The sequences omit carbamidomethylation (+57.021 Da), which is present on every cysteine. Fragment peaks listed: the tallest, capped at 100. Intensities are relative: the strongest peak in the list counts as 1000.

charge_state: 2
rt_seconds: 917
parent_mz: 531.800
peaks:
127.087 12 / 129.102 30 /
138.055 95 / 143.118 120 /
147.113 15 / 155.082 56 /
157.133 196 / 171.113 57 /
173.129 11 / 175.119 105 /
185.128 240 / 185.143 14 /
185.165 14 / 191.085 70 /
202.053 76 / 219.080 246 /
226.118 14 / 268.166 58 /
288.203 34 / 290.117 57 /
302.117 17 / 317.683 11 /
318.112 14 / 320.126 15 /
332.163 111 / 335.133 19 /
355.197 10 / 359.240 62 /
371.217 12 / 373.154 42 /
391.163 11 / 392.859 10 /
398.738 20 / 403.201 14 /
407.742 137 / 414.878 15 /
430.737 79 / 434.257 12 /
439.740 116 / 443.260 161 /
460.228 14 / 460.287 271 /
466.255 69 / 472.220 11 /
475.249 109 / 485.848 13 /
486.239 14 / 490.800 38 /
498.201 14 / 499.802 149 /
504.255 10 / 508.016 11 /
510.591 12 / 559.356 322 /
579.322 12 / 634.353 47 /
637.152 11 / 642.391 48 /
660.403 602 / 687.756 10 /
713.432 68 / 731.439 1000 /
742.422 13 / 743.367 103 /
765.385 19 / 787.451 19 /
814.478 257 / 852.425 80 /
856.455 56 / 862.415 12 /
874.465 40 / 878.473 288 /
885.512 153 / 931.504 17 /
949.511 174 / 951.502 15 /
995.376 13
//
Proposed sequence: IAM[Oxidation]ATVTALR
Certainty: 0.99
Alternatives: none
Chemical formula: C45H83N13O14S
Cleavages seen: 9 of 9
Precursor neutral mass: 1061.585 Da
Peak assignments: 175.12 (y1); 288.20 (y2); 359.24 (y3); 460.29 (y4); 559.36 (y5); 660.40 (y6); 731.44 (y7); 878.47 (y8); 439.74 (y8++); 949.51 (y9); 185.13 (b2); 332.16 (b3); 403.20 (b4); 443.26 (y4-NH3); 642.39 (y6-H2O); 713.43 (y7-H2O); 814.48 (y8-CH4SO); 407.74 (y8-CH4SO++); 430.74 (y8-H2O++); 885.51 (y9-CH4SO); 931.50 (y9-H2O); 466.26 (y9-H2O++); 268.17 (b3-CH4SO); 486.24 (b5-H2O); 157.13 (a2); 499.80 (parent-CH4SO++); 191.09 (int. AM[Oxidation]-CO); 219.08 (int. AM[Oxidation]); 290.12 (int. AM[Oxidation]A); 302.12 (int. M[Oxidation]AT-H2O); 320.13 (int. M[Oxidation]AT); 391.16 (int. AM[Oxidation]AT)

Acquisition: Species of origin: Homo sapiens. Sample details: run type: fraction series; strain: HEK293; material: cells; fraction: 21. These are HCD spectra.